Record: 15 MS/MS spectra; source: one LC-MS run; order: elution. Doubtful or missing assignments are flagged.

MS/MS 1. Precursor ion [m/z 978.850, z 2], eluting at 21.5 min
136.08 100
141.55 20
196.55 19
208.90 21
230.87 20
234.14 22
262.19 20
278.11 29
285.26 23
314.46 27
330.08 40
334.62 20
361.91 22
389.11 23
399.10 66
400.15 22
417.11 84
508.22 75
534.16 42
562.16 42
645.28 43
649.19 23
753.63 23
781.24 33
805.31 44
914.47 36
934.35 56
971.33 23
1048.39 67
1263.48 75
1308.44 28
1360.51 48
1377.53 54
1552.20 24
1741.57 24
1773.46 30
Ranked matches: {"C[+39.9949]GESYNSQNEC[+57.0215]HC[+57.0215]NSK": "70%"}
Precursor neutral mass: 1955.685 Da
Peaks accounted for:
mz,ion
136.08,immonium Y
234.14,y2
278.11,internal YN
330.08,b3
389.11,a4
399.10,b4-H2O
417.11,b4
508.22,y4
562.16,b5-H2O
645.28,y5
781.24,b7
805.31,y6
934.35,y7
1048.39,y8
1263.48,y10
1360.51,y11-NH3
1377.53,y11

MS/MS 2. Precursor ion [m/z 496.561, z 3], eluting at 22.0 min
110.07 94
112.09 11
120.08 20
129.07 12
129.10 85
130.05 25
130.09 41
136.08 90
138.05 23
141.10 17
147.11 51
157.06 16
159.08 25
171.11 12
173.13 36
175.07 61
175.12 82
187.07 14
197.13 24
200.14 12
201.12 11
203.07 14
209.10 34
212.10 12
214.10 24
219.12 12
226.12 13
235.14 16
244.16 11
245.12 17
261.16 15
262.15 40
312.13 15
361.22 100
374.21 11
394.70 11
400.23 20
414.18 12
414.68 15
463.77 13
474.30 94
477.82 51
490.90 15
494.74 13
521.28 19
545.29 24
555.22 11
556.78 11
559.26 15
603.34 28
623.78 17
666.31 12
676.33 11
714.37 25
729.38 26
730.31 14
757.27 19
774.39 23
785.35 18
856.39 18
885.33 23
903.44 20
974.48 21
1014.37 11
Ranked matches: {"N[+0.9840]SSSHAGDQELVSR": "98%"}
Bond coverage: 9 of 13
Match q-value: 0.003
Organism: Sparus aurata
Precursor neutral mass: 1486.661 Da
Residues the ladder does not order: N1-S2, S3-H5, G7-D8
Peaks accounted for:
mz,ion
110.07,immonium H
112.09,immonium R-NH3
175.07,a2
175.12,y1
203.07,b2
245.12,y2-NH3
262.15,y2
312.13,internal SSH
361.22,y3
474.30,y4
603.34,y5
714.37,y6-NH3
757.27,b8
885.33,b9
903.44,y8
974.48,y9
1014.37,b10

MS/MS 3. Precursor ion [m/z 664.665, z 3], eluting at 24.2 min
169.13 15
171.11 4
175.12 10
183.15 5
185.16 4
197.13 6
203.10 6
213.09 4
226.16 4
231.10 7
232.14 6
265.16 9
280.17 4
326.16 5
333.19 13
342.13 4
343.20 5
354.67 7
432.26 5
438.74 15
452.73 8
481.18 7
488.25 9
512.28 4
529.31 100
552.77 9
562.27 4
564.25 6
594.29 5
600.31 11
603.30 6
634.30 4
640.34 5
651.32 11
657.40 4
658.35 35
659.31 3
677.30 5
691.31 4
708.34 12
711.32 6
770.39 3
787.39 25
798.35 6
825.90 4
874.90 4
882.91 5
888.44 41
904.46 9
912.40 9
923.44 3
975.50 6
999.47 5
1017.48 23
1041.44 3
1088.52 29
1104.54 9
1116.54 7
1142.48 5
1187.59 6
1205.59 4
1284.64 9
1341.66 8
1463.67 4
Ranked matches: {"KVN[+0.9840]GNHGPVAETEEPVTGR": "95%"}
Bond coverage: 15 of 18
Organism: Sparus aurata
Precursor neutral mass: 1990.973 Da
Residues the ladder does not order: K1-V2, G4-H6
Peaks accounted for:
mz,ion
169.13,internal PV-CO
171.11,internal VA
175.12,y1
197.13,internal PV
203.10,internal ET-CO
213.09,internal ET-H2O
231.10,internal ET
232.14,y2
265.16,y5++
326.16,b6++
333.19,y3
343.20,b3
354.67,b7++
432.26,y4
452.73,b9++
488.25,b10++
512.28,y5-NH3
529.31,y5
552.77,b11++
594.29,y11++
603.30,b12++
634.30,b6-NH3
640.34,y6-H2O
651.32,b6
658.35,y6
659.31,b13-NH3++
691.31,b7-NH3
708.34,b7
787.39,y7
882.91,y17++
888.44,y8
904.46,b9
923.44,y18-H2O++
975.50,b10
999.47,y9-H2O
1017.48,y9
1088.52,y10
1104.54,b11
1187.59,y11
1205.59,b12
1284.64,y12
1341.66,y13
1463.67,b14

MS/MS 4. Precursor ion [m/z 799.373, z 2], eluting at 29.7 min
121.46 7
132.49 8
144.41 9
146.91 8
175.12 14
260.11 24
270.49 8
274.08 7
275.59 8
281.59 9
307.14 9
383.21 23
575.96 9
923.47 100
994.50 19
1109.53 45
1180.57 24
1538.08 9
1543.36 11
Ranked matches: {"ASMQADAPSQLDHAR": "90%"}
Bond coverage: 6 of 14
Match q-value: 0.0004
Precursor neutral mass: 1596.731 Da
Cleavage: one end was not made by the enzyme
Residues the ladder does not order: A1-Q4, P8-D12, H13-A14
Peaks accounted for:
mz,ion
175.12,y1
260.11,internal MQ
383.21,y3
923.47,y8
994.50,y9
1109.53,y10
1180.57,y11

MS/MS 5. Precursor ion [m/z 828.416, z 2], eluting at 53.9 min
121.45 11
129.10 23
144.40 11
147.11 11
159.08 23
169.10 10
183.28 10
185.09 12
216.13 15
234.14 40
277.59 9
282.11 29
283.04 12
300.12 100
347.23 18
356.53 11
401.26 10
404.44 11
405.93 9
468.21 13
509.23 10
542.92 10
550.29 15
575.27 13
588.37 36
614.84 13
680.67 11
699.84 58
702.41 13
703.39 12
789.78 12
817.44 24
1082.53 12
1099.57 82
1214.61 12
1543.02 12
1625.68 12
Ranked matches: {"TGVPSDPANNN[+0.9840]GALISK": "80%", "TGVPSDPANN[+0.9840]NGALISK": "15%"}
Organism: Sparus aurata
Precursor neutral mass: 1654.817 Da
Peaks accounted for for the leading candidate:
mz,ion
129.10,y1-H2O
147.11,y1
159.08,b2
169.10,internal PA
185.09,internal PS
216.13,y2-H2O
234.14,y2
282.11,internal PSD-H2O
300.12,internal PSD
347.23,y3
468.21,internal PSDPA
550.29,y11++
588.37,y6
699.84,y14++
703.39,y7
817.44,y8
1099.57,y11
1214.61,y12

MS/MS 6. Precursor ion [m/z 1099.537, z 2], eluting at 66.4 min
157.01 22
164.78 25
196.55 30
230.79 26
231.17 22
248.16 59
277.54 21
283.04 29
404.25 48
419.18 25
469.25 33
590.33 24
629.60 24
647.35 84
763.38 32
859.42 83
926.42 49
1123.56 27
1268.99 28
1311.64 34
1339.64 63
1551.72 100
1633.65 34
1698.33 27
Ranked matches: {"PASGRPQC[+57.0215]PSLSTPDGWGVTK": "90%"}
Bond coverage: 7 of 20
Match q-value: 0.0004
Precursor neutral mass: 2197.059 Da
Residues the ladder does not order: P1-R5, P6-T13, P14-D15, T20-K21
Peaks accounted for:
mz,ion
248.16,y2
404.25,y4
469.25,b5
590.33,y5
647.35,y6
859.42,y8
926.42,b18++
1311.64,a13
1339.64,b13
1551.72,b15

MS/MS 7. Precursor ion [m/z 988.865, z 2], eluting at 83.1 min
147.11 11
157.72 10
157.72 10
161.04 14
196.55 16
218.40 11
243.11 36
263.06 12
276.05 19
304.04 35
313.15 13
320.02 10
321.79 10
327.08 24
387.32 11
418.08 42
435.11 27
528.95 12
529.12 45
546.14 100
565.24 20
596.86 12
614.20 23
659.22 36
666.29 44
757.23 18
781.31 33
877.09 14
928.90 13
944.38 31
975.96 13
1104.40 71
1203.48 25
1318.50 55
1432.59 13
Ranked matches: {"C[+57.0215]C[+57.0215]NQ[-17.0265]LDVC[+57.0215]YDTC[+57.0215]GSNK": "45%", "C[+57.0215]C[+57.0215]N[-17.0265]QLDVC[+57.0215]YDTC[+57.0215]GSNK": "30%"}
Precursor neutral mass: 1975.715 Da
Peaks accounted for for the leading candidate:
mz,ion
147.11,y1
418.08,b3-NH3
435.11,b3
529.12,b4-NH3
546.14,b4
565.24,y5
659.22,b5
666.29,y6
757.23,b6-NH3
781.31,y7
944.38,y8
1104.40,y9
1203.48,y10
1318.50,y11

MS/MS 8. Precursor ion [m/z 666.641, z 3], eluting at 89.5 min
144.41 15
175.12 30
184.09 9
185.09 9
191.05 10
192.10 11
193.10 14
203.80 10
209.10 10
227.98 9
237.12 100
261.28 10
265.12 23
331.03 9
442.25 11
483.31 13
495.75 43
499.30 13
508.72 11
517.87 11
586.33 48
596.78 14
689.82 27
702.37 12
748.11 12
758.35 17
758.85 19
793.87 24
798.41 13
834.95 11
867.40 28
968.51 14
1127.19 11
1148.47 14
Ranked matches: {"TYFAHWSDLGPDSPQVR plus a sodium ion in place of a proton (+21.982 Da), site not determined": "90%"}
Organism: Sparus aurata
Precursor neutral mass: 1996.901 Da
Peaks accounted for:
mz,ion
175.12,y1
185.09,internal SP
209.10,internal AH
237.12,a2
265.12,b2
499.30,y4
586.33,y5
596.78,y11++
689.82,y12++
758.35,y13++
758.85,y13++ M+1
793.87,y14++
798.41,y7
867.40,y15++
968.51,y9

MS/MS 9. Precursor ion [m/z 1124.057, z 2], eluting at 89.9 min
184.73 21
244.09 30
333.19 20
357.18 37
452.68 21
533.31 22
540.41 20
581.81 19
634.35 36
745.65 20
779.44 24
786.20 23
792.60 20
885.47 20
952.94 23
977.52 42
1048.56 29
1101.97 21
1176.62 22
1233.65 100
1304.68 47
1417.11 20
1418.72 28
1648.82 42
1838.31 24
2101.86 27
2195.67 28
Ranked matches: {"IDQLETENAGQATELTSLGTR": "75%"}
Precursor neutral mass: 2246.099 Da
Peaks accounted for:
mz,ion
244.09,internal DQ
333.19,y3
357.18,b3
533.31,y5
634.35,y6
977.52,y9
1048.56,y10
1176.62,y11
1233.65,y12
1304.68,y13
1418.72,y14
1648.82,y16

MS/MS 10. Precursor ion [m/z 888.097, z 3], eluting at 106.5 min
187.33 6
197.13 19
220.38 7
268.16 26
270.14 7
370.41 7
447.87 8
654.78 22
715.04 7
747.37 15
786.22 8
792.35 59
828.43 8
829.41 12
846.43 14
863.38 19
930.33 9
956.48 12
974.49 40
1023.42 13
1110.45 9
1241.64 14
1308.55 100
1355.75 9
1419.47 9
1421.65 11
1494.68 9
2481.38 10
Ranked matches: {"PATLNSYVQPVALPTSC[+57.0215]APAGTMC[+57.0215]R": "90%"}
Bond coverage: 10 of 24
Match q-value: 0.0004
Precursor neutral mass: 2661.269 Da
Residues the ladder does not order: P1-T3, L4-Y7, P10-A12, P14-T15, P19-R25
Peaks accounted for:
mz,ion
197.13,internal PV
268.16,internal PVA
270.14,b3
654.78,y12++
747.37,b7
792.35,y7
828.43,b8-H2O
829.41,b8-NH3
846.43,b8
863.38,y8
956.48,b9-H2O
974.49,b9
1023.42,y9
1110.45,y10
1241.64,b12
1308.55,y12
1421.65,y13

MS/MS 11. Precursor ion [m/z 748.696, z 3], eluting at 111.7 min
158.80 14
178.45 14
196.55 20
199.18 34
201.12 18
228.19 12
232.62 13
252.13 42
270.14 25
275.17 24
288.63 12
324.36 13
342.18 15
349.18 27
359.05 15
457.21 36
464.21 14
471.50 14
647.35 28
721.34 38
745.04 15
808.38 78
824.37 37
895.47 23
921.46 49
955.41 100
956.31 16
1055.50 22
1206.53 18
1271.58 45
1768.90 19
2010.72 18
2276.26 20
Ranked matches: {"RNAN[+0.9840]GYFMPATVISGISDSSR": "85%"}
Bond coverage: 9 of 20
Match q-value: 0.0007
Organism: Sparus aurata
Precursor neutral mass: 2243.066 Da
Residues the ladder does not order: R1-A3, G5-F7, P9-V12, G15-S17, S19-R21
Peaks accounted for:
mz,ion
201.12,internal TV
252.13,internal PAT-H2O
270.14,internal PAT
342.18,b3
349.18,y3
457.21,b4
464.21,y4
721.34,y7
808.38,y8
824.37,b7
921.46,y9
955.41,b8
1206.53,b11-H2O

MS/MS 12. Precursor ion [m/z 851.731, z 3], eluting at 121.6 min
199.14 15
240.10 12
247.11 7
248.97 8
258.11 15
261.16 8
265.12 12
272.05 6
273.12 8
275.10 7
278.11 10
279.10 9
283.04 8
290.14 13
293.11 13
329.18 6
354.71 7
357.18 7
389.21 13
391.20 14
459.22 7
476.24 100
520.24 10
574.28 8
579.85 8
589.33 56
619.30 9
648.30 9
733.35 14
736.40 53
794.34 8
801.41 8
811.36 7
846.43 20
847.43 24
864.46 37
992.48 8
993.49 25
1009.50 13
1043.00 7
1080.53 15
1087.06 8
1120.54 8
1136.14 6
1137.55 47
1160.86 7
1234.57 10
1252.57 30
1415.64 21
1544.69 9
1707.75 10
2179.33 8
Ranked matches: {"VVAGEYNLYEYDGSEQFISVDR": "75%"}
Precursor neutral mass: 2552.171 Da
Peaks accounted for:
mz,ion
199.14,b2
240.10,internal EQ-H2O
258.11,internal EQ
261.16,internal FI
265.12,internal EY-CO
273.12,y2-NH3
275.10,internal EY-H2O
278.11,internal YN
279.10,internal YD
290.14,y2
293.11,internal EY
357.18,internal VAGE
389.21,y3
391.20,internal YNL
459.22,y4-NH3
476.24,y4
520.24,internal EYNL
589.33,y5
619.30,b6
733.35,b7
736.40,y6
846.43,b8
847.43,y7-NH3
864.46,y7
992.48,b9-NH3
993.49,y8
1009.50,b9
1080.53,y9
1120.54,b10-H2O
1137.55,y10
1234.57,y11-H2O
1252.57,y11
1415.64,y12
1544.69,y13
1707.75,y14

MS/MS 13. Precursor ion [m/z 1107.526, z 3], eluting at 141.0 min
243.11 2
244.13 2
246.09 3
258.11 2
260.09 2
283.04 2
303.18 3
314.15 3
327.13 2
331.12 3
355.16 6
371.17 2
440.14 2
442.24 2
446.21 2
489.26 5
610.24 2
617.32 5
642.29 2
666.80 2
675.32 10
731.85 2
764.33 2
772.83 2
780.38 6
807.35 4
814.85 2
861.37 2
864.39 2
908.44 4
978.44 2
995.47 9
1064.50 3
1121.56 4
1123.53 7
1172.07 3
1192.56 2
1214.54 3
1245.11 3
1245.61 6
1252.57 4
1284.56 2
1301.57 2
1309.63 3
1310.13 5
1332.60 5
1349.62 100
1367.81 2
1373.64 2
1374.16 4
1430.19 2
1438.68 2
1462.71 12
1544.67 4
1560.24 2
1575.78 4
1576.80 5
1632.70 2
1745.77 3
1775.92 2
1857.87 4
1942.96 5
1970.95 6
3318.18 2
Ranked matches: {"AHHSSHLGQQEHLKPGQDHNAMQRMMSAR picked at isotope +1": "60%"}
Precursor neutral mass: 3319.556 Da (M+1 peak)
Peaks accounted for:
mz,ion
258.11,internal QE
666.80,y11++
675.32,b12++
731.85,b13++
1064.50,y9-NH3
1332.60,y11
1349.62,b12
1462.71,b13
1632.70,y14
1857.87,y16
1970.95,y17

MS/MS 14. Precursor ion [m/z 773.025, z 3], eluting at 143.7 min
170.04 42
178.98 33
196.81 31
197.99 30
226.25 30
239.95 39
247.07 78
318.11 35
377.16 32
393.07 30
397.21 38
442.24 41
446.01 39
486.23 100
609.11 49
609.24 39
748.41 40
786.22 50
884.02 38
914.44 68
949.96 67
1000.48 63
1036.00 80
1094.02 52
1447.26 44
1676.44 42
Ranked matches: {"MDATAAELVEERDTALDFLGQ with a sodium ion in place of a proton (+21.982 Da) (unlocalised)": "40%"}
Precursor neutral mass: 2316.053 Da
Peaks accounted for:
mz,ion
247.07,b2
318.11,b3
914.44,y16++
949.96,y17++
1000.48,y18++
1036.00,y19++

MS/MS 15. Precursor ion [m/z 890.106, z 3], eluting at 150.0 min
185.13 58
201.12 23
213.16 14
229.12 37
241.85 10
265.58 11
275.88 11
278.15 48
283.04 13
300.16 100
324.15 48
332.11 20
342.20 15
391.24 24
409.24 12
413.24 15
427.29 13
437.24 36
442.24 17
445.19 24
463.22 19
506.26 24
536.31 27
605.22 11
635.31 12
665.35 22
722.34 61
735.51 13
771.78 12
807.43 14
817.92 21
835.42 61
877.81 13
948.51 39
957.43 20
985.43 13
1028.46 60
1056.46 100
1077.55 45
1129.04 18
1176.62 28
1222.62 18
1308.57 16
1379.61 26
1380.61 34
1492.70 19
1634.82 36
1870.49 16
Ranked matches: {"ALDLYSDNAAPPELVEILSEDIMK with a sodium ion in place of a proton (+21.982 Da); the site is not settled": "90%"}
Organism: Sparus aurata
Precursor neutral mass: 2667.296 Da
Peaks accounted for:
mz,ion
185.13,b2
201.12,internal LS
213.16,internal LV
229.12,internal LD
278.15,y2
300.16,b3
332.11,internal SED
342.20,internal LDL
391.24,y3
413.24,b4
445.19,internal LSED
506.26,y4
635.31,y5
722.34,y6
817.92,y14++
835.42,y7
948.51,y8
1077.55,y9
1176.62,y10
1379.61,b13
1380.61,b13 M+1
1492.70,b14
1634.82,y14

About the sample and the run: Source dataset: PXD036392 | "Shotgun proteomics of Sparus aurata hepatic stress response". Sample organism: Sparus aurata. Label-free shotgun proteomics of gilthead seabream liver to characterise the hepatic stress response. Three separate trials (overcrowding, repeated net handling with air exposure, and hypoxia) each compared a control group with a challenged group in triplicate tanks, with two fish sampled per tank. enzyme=trypsin. The mass spectrometer was Q Exactive.